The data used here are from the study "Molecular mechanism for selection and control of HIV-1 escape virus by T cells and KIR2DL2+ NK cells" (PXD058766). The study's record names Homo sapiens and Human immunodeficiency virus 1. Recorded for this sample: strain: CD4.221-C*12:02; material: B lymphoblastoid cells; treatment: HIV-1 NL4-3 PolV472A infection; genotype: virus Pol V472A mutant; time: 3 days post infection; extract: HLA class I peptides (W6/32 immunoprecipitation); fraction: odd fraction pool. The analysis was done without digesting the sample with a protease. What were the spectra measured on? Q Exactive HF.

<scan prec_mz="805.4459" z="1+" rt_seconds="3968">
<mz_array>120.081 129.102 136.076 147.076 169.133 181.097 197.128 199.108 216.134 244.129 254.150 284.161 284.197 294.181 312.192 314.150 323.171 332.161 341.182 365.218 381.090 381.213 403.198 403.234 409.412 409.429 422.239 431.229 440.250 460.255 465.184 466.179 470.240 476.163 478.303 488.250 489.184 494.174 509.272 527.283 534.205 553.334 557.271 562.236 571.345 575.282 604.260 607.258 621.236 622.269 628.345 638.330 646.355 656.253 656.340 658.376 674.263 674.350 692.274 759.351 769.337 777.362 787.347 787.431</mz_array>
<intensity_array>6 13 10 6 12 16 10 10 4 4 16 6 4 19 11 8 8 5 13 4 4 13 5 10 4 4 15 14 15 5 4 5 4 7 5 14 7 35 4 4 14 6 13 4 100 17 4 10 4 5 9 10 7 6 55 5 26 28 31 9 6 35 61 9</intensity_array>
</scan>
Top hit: FSPVGSVL (0.99)
Modified residues: none
Precursor mass error: +0.6 ppm
Bonds covered: 7 of 7
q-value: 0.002
Protein match: Dynein axonemal heavy chain 17 (DNAH17, Q9UFH2)
Location: 2931-2938
Species: Homo sapiens
Neutral mass: 804.439 Da
Peak assignments:
- 120.081: Imm-F
- 244.129: VGS internal
- 254.150: PVG internal
- 284.161: SPV internal
- 332.161: b3
- 341.182: SPVG internal
- 403.234: a4
- 431.229: b4
- 440.250: PVGSV internal
- 460.255: a5
- 470.240: b5-H2O
- 488.250: b5
- 553.334: y6-H2O
- 557.271: b6-H2O
- 571.345: y6
- 575.282: b6
- 646.355: a7
- 656.340: b7-H2O
- 658.376: y7
- 674.350: b7
- 787.431: p-H2O